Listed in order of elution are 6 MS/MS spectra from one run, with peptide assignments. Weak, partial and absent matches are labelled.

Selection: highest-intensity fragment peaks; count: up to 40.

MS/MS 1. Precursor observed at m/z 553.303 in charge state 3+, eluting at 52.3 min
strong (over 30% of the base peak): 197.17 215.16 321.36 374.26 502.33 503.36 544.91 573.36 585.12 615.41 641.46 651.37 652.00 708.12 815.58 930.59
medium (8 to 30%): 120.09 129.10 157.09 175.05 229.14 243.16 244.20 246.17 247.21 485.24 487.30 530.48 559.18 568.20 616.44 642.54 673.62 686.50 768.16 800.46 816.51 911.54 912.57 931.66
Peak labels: y1 (175.05), y2 (246.17), y3 (374.26), y4 (502.33), y5 (615.41), y7 (815.58), y8 (930.59), y11²⁺ (651.37), y12²⁺ (708.12), b2 (243.16), y1-H2O (157.09), y2-NH3 (229.14), y4-NH3 (485.24), b8-H2O (911.54), a2 (215.16), y4 M+1 (503.36), y5 M+1 (616.44), y8 M+1 (931.66)
Top candidate: ELLDQKDSLLQQAR picked at isotope +1 (99%)

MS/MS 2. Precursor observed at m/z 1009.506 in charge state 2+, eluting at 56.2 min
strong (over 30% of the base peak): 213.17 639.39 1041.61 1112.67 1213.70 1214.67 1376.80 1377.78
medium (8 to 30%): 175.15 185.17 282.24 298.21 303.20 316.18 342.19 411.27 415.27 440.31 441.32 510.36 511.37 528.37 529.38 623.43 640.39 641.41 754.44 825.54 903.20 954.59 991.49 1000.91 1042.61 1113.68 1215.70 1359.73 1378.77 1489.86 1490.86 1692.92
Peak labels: y1 (175.15), y2 (303.20), y3 (440.31), y5 (639.39), y6 (754.44), y7 (825.54), y8 (954.59), y9 (1041.61), y10 (1112.67), y11 (1213.70), y12 (1376.80), y13 (1489.86), y16²⁺ (903.20), b2 (213.17), b5 (528.37), y12-NH3 (1359.73), b5-H2O (510.36), b6-H2O (623.43), a2 (185.17), a3 (298.21), parent-NH3²⁺ (1000.91), b5 M+1 (529.38), y5 M+1 (640.39), y9 M+1 (1042.61), y10 M+1 (1113.68), y11 M+1 (1214.67), y12 M+1 (1377.78), y13 M+1 (1490.86)
Top candidate: VILDSIYTASEADQAHQR picked at isotope +1 (99%)

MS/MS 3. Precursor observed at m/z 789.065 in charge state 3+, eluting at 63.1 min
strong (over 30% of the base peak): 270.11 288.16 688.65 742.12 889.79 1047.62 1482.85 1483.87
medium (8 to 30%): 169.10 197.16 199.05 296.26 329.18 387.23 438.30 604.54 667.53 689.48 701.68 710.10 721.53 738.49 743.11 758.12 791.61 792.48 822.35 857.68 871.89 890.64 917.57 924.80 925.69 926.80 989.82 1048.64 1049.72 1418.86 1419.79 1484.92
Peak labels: y5 (667.53), y6 (738.49), y13 (1482.85), y13²⁺ (742.12), y14²⁺ (791.61), y16²⁺ (889.79), y18²⁺ (989.82), b3 (288.16), b4 (387.23), b2-H2O (199.05), b3-H2O (270.11), y17²⁺ or y8 (924.80), y13 M+1 (1483.87)
Top candidate: DTAVEAPVVPYGLQSVAAM(+15.99)HHR picked at isotope +1 (90%)

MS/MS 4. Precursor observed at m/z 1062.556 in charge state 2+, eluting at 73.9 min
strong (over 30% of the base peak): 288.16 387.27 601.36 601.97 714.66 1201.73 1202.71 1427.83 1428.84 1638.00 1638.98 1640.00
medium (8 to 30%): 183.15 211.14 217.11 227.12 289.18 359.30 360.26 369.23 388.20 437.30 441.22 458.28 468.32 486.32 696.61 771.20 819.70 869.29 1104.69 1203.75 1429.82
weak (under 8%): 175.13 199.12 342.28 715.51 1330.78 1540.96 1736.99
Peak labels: y1 (175.13), y3 (360.26), y11 (1104.69), y12 (1201.73), y12²⁺ (601.36), y13 (1330.78), y14 (1427.83), y14²⁺ (714.66), y15 (1540.96), y15²⁺ (771.20), y16 (1638.00), y16²⁺ (819.70), y17 (1736.99), y17²⁺ (869.29), b2 (217.11), b3 (288.16), b4 (387.27), b5 (486.32), b7 (696.61), b12 (1203.75), y3-H2O (342.28), b2-H2O (199.12), b4-H2O (369.23), b5-H2O (468.32), a4 (359.30), a5 (458.28), b4 M+1 (388.20), y12 M+1 (1202.71), y14 M+1 (1428.84), y16 M+1 (1638.98)
Top candidate: SEAVVPLPEPPSSSVSSLANR picked at isotope +1 (99%)

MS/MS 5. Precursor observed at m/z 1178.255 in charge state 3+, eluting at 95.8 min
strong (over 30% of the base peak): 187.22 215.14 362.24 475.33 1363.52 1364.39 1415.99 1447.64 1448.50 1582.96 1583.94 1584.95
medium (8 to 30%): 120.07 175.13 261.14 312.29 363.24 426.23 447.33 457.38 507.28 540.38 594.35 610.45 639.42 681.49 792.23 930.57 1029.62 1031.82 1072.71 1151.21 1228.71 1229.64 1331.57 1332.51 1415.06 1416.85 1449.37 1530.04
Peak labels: y1 (175.13), y2 (312.29), y4 (540.38), y5 (639.42), y7 (930.57), y8 (1029.62), y10 (1228.71), y12 (1415.06), y14 (1582.96), y14²⁺ (792.23), y24²⁺ (1363.52), y26²⁺ (1447.64), b2 (215.14), b3 (362.24), b4 (475.33), b9 (1031.82), b13 (1415.99), b4-H2O (457.38), a2 (187.22), a4 (447.33), a5 (610.45), immonium F (120.07), b3 M+1 (363.24), y10 M+1 (1229.64), b13 M+1 (1416.85), y14 M+1 (1583.94)
Top candidate: TIFLYPAPQAESPIM(+15.99)C(+57.02)IPAADAQVQYVVEHR picked at isotope +2 (75%) or TIFLYPAPQAESPIM(+15.99)C(+57.02)IPAADAQ(+0.98)VQYVVEHR picked at isotope +1 (20%)

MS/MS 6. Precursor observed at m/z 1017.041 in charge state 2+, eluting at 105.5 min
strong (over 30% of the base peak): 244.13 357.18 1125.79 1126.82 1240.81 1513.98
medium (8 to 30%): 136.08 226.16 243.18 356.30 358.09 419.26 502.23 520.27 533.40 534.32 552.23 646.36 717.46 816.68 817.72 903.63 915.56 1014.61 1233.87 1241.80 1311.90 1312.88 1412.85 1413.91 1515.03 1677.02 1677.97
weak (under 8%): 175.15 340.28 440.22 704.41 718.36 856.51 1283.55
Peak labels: y1 (175.15), y3 (419.26), y4 (533.40), y5 (646.36), y6 (717.46), y7 (816.68), y8 (915.56), y10 (1125.79), y11 (1240.81), y12 (1311.90), y13 (1412.85), y14 (1513.98), y15 (1677.02), b2 (244.13), b3 (357.18), b4 (520.27), b16²⁺ (856.51), b2-H2O (226.16), b3-NH3 (340.28), b4-H2O (502.23), b6-H2O (704.41), immonium Y (136.08), b3 M+1 (358.09), y6 M+1 (718.36), y7 M+1 (817.72), y10 M+1 (1126.82), y11 M+1 (1241.80), y12 M+1 (1312.88), y13 M+1 (1413.91), y14 M+1 (1515.03)
Top candidate: N(+0.98)QIYTTADPLVVAINPFR (65%) or NQ(+0.98)IYTTADPLVVAINPFR (30%)

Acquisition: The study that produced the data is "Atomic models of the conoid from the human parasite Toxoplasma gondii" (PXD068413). Taxonomy: Toxoplasma gondii. Digestion protease: trypsin. Acquired on Orbitrap Eclipse. Fragment masses are of low resolution, good to about 0.5 m/z.